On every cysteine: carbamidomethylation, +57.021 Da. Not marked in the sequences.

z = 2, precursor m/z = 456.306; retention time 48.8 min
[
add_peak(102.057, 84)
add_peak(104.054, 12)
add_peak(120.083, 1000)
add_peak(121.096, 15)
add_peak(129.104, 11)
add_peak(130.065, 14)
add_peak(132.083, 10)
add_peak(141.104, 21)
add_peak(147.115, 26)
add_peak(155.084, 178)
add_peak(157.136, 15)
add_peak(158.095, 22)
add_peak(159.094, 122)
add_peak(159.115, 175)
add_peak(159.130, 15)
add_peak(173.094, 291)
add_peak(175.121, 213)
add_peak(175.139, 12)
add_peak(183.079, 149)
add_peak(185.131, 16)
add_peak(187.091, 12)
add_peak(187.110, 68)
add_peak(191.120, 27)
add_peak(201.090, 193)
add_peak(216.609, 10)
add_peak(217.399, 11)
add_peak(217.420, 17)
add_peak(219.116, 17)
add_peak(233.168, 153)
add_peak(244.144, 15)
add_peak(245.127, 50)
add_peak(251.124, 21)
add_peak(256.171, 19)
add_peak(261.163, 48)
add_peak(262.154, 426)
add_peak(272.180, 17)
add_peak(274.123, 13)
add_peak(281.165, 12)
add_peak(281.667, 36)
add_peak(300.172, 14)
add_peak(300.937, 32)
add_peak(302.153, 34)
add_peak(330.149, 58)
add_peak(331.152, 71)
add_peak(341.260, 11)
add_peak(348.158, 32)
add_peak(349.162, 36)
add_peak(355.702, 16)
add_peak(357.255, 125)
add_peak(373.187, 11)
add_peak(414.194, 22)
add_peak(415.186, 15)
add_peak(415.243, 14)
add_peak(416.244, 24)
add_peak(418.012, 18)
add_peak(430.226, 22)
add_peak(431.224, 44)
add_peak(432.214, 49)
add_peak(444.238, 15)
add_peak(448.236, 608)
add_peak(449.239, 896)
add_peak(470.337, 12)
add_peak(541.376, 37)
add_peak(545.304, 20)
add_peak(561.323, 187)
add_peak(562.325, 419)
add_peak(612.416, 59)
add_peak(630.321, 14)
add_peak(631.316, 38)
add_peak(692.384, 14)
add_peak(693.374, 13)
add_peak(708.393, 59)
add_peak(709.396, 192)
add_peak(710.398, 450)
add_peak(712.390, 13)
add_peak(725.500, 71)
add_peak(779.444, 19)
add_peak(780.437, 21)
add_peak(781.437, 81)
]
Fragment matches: y1 +K = 147.115, y3 +PI = 357.255, y4 +I = 470.337, y5 +A = 541.376, y6 +A = 612.416, y7 +I = 725.500, b2 +SV = 187.110, y1-H2O = 129.104, a2 = 159.115
Proposed sequence: SVIAAIPIK
Confidence: moderate, 80%
Observed mass: 910.597 Da

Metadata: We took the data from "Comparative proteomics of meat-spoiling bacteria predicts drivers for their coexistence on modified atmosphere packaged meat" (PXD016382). Sample details: material: bacterial cells; medium: meat simulation medium; time: exponential growth phase. Enzyme used for proteolysis: trypsin. Acquisition details: instrument Q Exactive HF-X, fragmentation HCD.